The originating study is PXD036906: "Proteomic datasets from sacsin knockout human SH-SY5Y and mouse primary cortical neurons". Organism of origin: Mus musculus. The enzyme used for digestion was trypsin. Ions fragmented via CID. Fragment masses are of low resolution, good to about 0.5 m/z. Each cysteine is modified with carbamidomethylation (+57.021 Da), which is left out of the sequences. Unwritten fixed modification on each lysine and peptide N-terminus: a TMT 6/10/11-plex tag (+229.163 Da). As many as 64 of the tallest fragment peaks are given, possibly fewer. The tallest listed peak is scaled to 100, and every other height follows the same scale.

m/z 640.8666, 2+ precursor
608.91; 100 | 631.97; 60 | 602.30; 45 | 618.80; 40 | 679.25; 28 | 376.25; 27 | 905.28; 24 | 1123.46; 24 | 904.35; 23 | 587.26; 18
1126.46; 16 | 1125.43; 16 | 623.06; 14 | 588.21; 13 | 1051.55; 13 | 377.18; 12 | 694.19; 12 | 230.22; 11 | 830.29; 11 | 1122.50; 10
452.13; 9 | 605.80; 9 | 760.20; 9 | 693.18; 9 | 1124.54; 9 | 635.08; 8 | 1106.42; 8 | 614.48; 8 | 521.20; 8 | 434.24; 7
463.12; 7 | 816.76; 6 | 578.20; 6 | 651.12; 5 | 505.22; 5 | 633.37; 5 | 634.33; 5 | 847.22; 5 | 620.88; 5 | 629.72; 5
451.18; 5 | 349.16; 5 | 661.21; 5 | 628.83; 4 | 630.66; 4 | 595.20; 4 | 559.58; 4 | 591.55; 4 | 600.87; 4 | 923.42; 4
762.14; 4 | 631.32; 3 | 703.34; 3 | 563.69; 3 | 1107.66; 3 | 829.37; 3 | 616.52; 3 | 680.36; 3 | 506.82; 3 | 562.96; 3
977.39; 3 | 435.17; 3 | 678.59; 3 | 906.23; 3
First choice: FGSGTPEK
Match confidence: almost certain, 99%
Theoretical neutral mass: 1279.7178 Da
Matched intensity: 39%
Bonds covered: 7 of 7
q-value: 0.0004
Source protein: F-actin-uncapping protein LRRC16A (Carmil1, Q6EDY6)
Organism: Mus musculus
Precursor neutral mass: 1279.719 Da
Residues the ladder does not order: none
Fragment annotation:
a1: 349.16
y1: 376.25
b1: 377.18
b2: 434.24
b2 M+1: 435.17
y2: 505.22
b3: 521.20
b4: 578.20
y3: 602.30
precursor-H2O++: 631.97
b5-H2O: 661.21
b5: 679.25
b5 M+1: 680.36
y4: 703.34
y5: 760.20
y6-H2O: 829.37
y6-NH3: 830.29
y7: 904.35
b7: 905.28
b7 M+1: 906.23